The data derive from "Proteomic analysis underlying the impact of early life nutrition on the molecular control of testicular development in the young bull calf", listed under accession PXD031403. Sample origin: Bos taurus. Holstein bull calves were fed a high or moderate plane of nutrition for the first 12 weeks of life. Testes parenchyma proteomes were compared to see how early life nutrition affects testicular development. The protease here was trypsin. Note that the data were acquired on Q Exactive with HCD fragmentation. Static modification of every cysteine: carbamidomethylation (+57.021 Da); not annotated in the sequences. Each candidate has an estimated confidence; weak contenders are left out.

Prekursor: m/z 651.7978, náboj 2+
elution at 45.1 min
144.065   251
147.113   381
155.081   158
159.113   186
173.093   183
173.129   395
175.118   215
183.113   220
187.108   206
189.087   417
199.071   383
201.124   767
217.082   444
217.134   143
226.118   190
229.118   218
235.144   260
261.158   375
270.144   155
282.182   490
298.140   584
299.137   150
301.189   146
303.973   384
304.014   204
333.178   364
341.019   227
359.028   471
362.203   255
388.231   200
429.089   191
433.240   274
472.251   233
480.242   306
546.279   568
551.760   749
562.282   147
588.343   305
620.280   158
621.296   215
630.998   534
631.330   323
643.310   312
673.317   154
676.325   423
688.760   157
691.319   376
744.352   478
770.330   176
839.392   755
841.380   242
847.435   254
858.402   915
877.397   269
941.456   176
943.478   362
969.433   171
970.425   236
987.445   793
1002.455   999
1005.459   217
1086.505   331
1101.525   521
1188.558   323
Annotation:
147.113 → y1
333.178 → y3
480.242 → y4
643.310 → y5
744.352 → y6
858.402 → y7
987.445 → y8
1086.505 → y9
217.082 → b2
970.425 → b8
841.380 → y7-NH3
969.433 → y8-H2O
199.071 → b2-H2O
298.140 → b3-H2O
189.087 → a2
Interpretation: DTVENTYFGEK
Probability correct: 99%
PTMs: none
Molecular formula: C57H83N13O22
Calculated monoisotopic mass: 1301.5776 Da
Precursor error: +2.7 ppm
Intensity explained: 29%
Bonds covered: 8 of 10
Protein: Thymopoietin (TMPO, F1MCA8)
Location: 320-330
Precursor neutral mass: 1301.581 Da
Order taken from the database: D1-T2, G9-E10
Likely co-fragmented peptide: ISVYYNEATGGK (2+, m/z 651.32): b2 201.124, y3 261.158, y4 362.203, y5 433.240, y6 562.282, y7 676.325, y8 839.392, y9 1002.455, y10 1101.525, y11 1188.558